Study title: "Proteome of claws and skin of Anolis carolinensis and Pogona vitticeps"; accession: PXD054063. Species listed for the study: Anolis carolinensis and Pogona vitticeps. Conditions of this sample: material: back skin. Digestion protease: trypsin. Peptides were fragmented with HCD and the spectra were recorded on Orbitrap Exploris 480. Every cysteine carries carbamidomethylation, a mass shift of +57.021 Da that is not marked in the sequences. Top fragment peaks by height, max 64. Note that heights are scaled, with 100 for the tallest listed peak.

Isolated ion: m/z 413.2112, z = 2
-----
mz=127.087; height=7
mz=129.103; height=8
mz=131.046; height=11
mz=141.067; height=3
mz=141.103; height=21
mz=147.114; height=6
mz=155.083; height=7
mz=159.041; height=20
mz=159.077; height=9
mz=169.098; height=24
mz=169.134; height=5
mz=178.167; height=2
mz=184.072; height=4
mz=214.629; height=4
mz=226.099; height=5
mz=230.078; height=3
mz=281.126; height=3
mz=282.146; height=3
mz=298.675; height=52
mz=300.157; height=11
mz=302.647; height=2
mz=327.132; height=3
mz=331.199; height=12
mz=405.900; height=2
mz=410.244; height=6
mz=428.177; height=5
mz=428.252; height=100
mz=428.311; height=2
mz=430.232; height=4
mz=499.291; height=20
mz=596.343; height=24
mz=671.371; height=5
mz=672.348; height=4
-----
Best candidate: [+43.0058]-DAPAPPSK [fairly high, 90%]
Chemical formula: C35H56N10O13
Calculated monoisotopic mass: 824.4028 Da
Precursor mass error: +6.1 ppm
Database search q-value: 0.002
Species: Pogona vitticeps
Precursor neutral mass: 824.408 Da
Stretches of unproven order: P6-S7
Annotated peaks:
| m/z | ion |
|---|---|
| 147.11 | y1 |
| 331.20 | y3 |
| 428.25 | y4 |
| 214.63 | y4 2+ |
| 499.29 | y5 |
| 596.34 | y6 |
| 298.68 | y6 2+ |
| 159.04 | b1 |
| 230.08 | b2 |
| 327.13 | b3 |
| 129.10 | y1-H2O |
| 410.24 | y4-H2O |
| 131.05 | a1 |
| 141.10 | int(AP-CO) |
| 169.10 | int(AP) |
| 282.15 | int(PPS) |